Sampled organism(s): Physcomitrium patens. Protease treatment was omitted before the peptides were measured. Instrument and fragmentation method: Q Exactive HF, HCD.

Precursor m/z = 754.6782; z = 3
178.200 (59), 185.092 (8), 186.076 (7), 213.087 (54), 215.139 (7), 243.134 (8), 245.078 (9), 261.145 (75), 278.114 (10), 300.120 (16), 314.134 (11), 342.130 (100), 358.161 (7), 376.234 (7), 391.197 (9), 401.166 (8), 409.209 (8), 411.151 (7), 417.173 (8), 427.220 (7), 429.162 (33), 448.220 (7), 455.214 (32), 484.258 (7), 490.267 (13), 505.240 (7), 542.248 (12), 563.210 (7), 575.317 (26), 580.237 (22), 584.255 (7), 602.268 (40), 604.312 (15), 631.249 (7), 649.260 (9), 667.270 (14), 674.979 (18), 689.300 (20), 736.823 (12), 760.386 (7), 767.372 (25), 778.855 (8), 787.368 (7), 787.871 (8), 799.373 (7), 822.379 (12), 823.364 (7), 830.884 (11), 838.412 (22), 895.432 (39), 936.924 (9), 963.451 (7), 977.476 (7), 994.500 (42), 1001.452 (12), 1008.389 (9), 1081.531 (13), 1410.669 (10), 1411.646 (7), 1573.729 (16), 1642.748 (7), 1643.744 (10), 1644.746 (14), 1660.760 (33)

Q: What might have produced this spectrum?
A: FDKVNYAGVSTNNYSPDELE
Reliability: secure
Other possibilities: none close

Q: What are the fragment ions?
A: internal SP 185.09; internal PD 213.09; y2-H2O 243.13; internal DE 245.08; y2 261.15; internal NY 278.11; internal SPD 300.12; internal PDE 342.13; internal DEL 358.16; b3 391.20; internal STNN 417.17; internal SPDE 429.16; b8^2+ 448.22; internal PDEL 455.21; b4 490.27; y5-H2O 584.26; y5 602.27; b5 604.31; y6 689.30; b6 767.37; b14-NH3^2+ 778.86; b14^2+ 787.37; b14^2+ isotope 787.87; b15-NH3^2+ 822.38; b15^2+ 830.88; b7 838.41; b8 895.43; b17^2+ 936.92; b9-NH3 977.48; b9 994.50; b18^2+ 1001.45; b10 1081.53; b13 1410.67; b14 1573.73; b15-H2O 1642.75; b15-NH3 1643.74; b15-NH3 isotope 1644.75; b15 1660.76

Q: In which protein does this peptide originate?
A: Uncharacterized protein (LOC112273668, A0A2K1ITG5), residues 171 to 190 (shared; other genes: 3).

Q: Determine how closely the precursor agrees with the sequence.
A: Against the calculated m/z of 754.6781, the error is +0.2 ppm.

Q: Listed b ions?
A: b3, b4, b5, b6, b7, b8, b9, b10, b13, b14, b15, b17 and b18.